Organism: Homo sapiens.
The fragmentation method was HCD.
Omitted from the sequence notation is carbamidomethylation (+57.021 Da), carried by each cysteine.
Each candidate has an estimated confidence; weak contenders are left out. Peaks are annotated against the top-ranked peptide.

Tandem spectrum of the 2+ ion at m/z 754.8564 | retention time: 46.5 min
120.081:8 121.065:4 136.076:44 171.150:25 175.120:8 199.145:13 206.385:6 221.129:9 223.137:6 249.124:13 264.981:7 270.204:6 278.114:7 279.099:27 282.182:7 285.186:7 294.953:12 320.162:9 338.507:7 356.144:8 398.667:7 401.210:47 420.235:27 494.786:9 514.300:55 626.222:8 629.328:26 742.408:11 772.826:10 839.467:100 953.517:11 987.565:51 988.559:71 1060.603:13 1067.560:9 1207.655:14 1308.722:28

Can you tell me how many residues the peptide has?
The peptide is 12 residues long.

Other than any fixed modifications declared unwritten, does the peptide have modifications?
No.

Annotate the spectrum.
175.120 = y1+, 401.210 = y3+, 514.300 = y4+, 629.328 = y5+, 742.408 = y6+, 839.467 = y7+, 420.235 = y7++, 953.517 = y8+, 1067.560 = y9+, 279.099 = b2+, 278.114 = int(YN), 136.076 = immonium Y

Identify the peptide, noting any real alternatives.
YDYNNPLDLPER (0.99)

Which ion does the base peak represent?
The ion y7+ gives the peak at m/z 839.467; it corresponds to the last 7 residues (PLDLPER), charge 1+.

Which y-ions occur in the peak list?
y1, y3, y4, y5, y6, y7, y8 and y9.

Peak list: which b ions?
b2.